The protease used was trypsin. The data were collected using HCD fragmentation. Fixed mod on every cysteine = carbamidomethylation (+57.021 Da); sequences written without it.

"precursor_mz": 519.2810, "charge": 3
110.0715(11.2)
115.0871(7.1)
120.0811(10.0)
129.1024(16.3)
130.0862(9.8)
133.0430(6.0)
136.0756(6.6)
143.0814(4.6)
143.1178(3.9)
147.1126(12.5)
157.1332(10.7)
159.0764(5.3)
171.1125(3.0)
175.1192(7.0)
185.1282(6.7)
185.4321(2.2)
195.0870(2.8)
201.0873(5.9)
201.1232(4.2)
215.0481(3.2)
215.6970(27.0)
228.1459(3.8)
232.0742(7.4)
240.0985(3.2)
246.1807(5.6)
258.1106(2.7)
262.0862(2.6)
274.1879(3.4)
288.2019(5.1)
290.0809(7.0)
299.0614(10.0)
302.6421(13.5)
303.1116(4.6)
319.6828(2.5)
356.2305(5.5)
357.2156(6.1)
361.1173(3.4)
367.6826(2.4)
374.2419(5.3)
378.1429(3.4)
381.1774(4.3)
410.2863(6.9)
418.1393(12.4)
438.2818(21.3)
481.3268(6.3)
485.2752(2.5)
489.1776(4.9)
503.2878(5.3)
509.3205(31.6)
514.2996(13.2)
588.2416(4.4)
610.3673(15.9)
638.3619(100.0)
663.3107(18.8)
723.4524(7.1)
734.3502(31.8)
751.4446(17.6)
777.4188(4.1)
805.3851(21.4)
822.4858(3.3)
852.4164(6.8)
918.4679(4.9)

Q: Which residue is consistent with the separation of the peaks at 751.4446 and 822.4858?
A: Gap: 71.0412 | Match: alanine (A) | Residue mass: 71.0371

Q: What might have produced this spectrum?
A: RAPLAELAACEQVK (0.99)

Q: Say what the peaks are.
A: 115.0871 -> AA-CO internal | 129.1024 -> y_1-H2O | 130.0862 -> y_1-NH3 | 133.0430 -> immonium C(cam) | 143.0814 -> AA internal | 147.1126 -> y_1 | 157.1332 -> LA-CO internal | 185.1282 -> LA internal | 201.0873 -> AE internal | 228.1459 -> b_2 | 232.0742 -> AC internal | 240.0985 -> EQ-H2O internal | 246.1807 -> y_2 | 258.1106 -> EQ internal | 262.0862 -> CE-CO internal | 290.0809 -> CE internal | 303.1116 -> AAC internal | 319.6828 -> b_6^2 | 356.2305 -> y_3-H2O | 357.2156 -> y_3-NH3 | 361.1173 -> ACE internal | 367.6826 -> y_6^2 | 374.2419 -> y_3 | 410.2863 -> a_4 | 418.1393 -> CEQ internal | 438.2818 -> b_4 | 481.3268 -> a_5 | 485.2752 -> y_4-H2O | 489.1776 -> ACEQ internal | 503.2878 -> y_4 | 509.3205 -> b_5 | 610.3673 -> a_6 | 638.3619 -> b_6 | 663.3107 -> y_5 | 723.4524 -> a_7 | 734.3502 -> y_6 | 751.4446 -> b_7 | 805.3851 -> y_7 | 822.4858 -> b_8 | 918.4679 -> y_8

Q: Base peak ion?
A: The peak at m/z 638.3619 is assigned to b_6, which represents the first 6 residues (RAPLAE), charge 1+.

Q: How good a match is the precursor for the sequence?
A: The calculated m/z is 519.2802, so the error is +1.5 ppm.